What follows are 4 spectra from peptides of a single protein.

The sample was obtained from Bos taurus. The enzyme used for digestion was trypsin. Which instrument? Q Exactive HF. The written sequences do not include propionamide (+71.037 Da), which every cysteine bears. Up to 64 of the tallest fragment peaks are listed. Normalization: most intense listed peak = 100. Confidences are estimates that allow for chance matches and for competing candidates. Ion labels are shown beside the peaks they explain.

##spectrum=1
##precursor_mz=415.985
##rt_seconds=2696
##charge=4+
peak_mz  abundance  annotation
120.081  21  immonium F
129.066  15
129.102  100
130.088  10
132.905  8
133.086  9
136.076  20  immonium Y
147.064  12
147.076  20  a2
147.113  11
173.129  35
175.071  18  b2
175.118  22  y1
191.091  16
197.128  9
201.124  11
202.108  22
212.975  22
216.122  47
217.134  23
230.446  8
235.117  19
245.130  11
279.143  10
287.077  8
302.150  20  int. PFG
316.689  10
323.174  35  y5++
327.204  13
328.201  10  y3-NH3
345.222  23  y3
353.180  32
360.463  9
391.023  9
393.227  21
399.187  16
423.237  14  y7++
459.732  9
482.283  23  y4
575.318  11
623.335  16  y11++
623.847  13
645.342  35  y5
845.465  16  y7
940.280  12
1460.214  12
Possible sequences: {"SSLKPFGVTVYHGLR": "99%"}

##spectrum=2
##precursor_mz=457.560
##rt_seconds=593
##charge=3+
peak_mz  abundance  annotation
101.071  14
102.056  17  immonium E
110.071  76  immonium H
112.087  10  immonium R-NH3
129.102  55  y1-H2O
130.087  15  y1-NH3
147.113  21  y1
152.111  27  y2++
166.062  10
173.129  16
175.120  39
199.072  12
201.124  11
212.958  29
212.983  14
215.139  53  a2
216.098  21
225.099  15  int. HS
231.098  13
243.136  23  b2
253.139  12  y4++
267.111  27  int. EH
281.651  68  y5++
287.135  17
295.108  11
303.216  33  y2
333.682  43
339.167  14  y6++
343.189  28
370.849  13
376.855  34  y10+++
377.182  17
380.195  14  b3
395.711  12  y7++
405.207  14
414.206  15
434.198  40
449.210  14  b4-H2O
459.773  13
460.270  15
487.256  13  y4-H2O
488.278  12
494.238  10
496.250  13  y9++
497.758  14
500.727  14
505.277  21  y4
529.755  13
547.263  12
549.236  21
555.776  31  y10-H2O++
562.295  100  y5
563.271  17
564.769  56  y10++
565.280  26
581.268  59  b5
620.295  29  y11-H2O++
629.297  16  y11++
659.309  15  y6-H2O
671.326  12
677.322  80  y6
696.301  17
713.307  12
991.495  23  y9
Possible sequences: {"IEHSNLDGSDRK": "99%"}

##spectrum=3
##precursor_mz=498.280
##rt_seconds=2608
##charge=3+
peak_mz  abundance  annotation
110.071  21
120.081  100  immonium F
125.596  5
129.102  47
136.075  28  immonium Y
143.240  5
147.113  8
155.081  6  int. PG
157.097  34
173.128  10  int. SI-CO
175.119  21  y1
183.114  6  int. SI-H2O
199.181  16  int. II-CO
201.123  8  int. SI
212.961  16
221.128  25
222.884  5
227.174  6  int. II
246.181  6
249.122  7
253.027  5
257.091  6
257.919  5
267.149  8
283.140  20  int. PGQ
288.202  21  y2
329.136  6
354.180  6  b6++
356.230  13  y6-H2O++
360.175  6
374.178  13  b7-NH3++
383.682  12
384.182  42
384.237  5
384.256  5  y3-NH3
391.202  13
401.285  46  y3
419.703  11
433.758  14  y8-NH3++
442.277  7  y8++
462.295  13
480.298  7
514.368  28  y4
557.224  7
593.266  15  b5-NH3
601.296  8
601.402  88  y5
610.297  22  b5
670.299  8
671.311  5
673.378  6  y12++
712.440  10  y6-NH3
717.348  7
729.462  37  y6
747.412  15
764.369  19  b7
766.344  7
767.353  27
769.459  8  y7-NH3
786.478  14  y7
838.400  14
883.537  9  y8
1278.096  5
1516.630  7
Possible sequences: {"FGKYNPGQSIILR": "99%"}

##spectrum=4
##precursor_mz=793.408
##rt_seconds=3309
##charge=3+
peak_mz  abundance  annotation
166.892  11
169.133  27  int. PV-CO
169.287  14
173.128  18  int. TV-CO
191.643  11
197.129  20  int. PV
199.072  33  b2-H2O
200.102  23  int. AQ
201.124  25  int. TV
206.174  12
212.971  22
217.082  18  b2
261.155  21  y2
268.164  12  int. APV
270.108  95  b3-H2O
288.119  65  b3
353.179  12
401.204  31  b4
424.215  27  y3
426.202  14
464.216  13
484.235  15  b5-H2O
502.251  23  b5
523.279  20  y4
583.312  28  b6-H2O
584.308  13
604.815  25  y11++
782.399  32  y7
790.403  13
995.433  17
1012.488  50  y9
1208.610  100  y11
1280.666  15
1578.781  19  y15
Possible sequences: {"DTAITVAQPTTAPVTESATVYNK": "99%"}

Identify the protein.
Low-density lipoprotein receptor-related protein 2 (LRP2, F1N6H1).